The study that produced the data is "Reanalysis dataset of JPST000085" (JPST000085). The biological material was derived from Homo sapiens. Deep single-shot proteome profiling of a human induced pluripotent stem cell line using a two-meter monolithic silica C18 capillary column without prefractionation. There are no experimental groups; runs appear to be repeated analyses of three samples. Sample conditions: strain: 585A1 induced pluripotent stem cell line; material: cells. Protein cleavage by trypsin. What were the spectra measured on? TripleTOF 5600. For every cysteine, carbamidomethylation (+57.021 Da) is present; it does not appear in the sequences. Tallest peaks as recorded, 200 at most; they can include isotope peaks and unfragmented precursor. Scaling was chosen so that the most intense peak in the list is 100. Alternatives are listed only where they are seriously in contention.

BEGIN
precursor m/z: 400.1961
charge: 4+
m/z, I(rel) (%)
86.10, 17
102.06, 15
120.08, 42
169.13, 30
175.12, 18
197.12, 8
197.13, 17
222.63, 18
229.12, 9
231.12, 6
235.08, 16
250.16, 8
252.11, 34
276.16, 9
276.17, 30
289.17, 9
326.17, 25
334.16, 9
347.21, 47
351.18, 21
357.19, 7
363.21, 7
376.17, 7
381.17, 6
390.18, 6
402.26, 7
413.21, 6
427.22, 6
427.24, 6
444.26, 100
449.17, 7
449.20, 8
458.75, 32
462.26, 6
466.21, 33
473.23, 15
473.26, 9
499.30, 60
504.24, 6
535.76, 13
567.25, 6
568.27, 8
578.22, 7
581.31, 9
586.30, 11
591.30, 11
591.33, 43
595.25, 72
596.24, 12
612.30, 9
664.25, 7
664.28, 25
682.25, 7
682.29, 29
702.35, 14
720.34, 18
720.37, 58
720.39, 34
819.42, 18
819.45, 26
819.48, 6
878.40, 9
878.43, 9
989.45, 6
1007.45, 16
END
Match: NHVDESPVEFPATR
Posterior probability: 99%
Molecular formula: C69H104N20O24; Backbone bonds with an ion: 12 of 13; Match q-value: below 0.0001; Source protein: DNA (cytosine-5)-methyltransferase 3B (DNMT3B, Q9UBC3); Location: 131-144; Protein's organism: Homo sapiens; Order taken from the database: N1-H2
Explained peaks:
mz,ion
175.12,y1
276.17,y2
347.21,y3
444.26,y4
222.63,y4++
591.33,y5
720.37,y6
819.45,y7
458.75,y8++
252.11,b2
351.18,b3
466.21,b4
595.25,b5
682.29,b6
390.18,b7++
878.40,b8
1007.45,b9
427.24,y4-NH3
702.35,y6-H2O
235.08,b2-NH3
334.16,b3-NH3
578.22,b5-NH3
664.28,b6-H2O
381.17,b7-H2O++
989.45,b9-H2O
169.13,internal PV-CO
197.13,internal PV
413.21,internal ESPV
102.06,imm E
120.08,imm F